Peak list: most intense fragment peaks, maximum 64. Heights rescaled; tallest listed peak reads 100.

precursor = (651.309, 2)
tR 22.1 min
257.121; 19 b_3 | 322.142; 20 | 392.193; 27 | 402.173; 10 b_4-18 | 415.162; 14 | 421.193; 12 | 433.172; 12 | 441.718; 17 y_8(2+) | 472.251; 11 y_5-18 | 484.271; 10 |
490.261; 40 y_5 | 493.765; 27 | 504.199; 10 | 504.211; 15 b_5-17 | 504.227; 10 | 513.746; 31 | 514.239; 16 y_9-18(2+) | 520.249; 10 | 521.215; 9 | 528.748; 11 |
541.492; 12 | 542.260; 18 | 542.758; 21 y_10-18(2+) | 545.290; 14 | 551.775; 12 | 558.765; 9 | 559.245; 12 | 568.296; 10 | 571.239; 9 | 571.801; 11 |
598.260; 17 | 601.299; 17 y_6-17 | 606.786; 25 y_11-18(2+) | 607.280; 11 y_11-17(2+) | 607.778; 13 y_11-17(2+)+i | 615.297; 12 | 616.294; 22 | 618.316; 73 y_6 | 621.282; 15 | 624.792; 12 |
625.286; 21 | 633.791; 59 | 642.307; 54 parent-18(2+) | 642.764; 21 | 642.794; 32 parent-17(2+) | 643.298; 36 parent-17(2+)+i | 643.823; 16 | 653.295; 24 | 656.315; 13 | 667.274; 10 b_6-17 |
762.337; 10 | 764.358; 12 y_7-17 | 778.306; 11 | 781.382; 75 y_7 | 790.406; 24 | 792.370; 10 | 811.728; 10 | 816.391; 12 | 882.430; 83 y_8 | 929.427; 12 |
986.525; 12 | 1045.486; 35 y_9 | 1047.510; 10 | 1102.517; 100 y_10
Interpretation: AQGYTYQGTNAK, probability 0.99
Modified residues: none
Molecular formula: C56H84N16O20
Calculated mass: 1300.6048 Da
Explained intensity: 53%
Bond coverage: 6 of 11
Observed mass: 1300.603 Da
Order not fixed by the main ion series: A1-Q2, G8-K12

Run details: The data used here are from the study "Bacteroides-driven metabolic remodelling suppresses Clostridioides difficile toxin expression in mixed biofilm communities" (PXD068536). Source species: Phocaeicola dorei CL02T00C15. The sample: strain: CL02T00C15; medium: SAB+ broth. Digested with trypsin. Mass spectrometer used: timsTOF Pro.